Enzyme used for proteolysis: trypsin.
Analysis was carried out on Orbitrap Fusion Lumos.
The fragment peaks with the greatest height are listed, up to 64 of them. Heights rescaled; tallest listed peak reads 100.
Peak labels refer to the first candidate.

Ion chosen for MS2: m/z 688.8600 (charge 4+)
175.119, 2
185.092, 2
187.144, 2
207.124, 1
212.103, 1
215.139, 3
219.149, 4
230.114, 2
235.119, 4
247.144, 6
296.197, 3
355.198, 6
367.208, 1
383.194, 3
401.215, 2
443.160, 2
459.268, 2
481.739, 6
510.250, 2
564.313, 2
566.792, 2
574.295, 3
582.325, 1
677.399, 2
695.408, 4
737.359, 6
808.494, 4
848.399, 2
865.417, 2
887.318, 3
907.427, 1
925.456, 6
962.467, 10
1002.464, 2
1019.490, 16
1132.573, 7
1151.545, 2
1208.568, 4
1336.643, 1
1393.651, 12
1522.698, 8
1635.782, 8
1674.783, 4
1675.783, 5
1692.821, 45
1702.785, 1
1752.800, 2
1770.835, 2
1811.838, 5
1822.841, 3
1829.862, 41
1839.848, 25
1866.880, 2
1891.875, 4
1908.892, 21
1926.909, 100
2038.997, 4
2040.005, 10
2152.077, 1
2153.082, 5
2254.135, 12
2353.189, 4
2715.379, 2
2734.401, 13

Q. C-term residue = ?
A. Arginine, R.

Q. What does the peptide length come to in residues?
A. It contains 26 residues.

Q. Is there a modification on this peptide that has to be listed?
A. Modifications to report: none.

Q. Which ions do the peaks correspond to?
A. 175.119 is y1; 187.144 is internal-TL-28; 207.124 is internal-PH-28; 212.103 is b2-18; 215.139 is internal-TL; 230.114 is b2; 235.119 is internal-PH; 383.194 is b4-17; 401.215 is y3; 582.325 is b6-18; 695.408 is b7-18; 808.494 is b8-18; 925.456 is y8; 1151.545 is y10; 1208.568 is y11; 1336.643 is y12; 1393.651 is y13; 1522.698 is y14; 1635.782 is y15; 1674.783 is y16-18; 1675.783 is y16-17; 1692.821 is y16; 1811.838 is y17-18; 1829.862 is y17; 1908.892 is y18-18; 1926.909 is y18; 2040.005 is y19; 2153.082 is y20; 2254.135 is y21; 2353.189 is y22

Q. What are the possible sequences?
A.
* QTGLVTLLPHGLEGQGPEHSSGRPER, probability 99%

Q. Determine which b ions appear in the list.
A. b2.

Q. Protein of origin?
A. 2-oxoglutarate dehydrogenase, mitochondrial (g.20848, A0A1B6EUW2, Cuerna arida), residues 756 to 781; the same sequence is also encoded elsewhere (other genes: 1).

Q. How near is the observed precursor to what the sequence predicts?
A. The error is +2.1 ppm relative to the theoretical m/z of 688.8586.

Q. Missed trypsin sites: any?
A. Zero.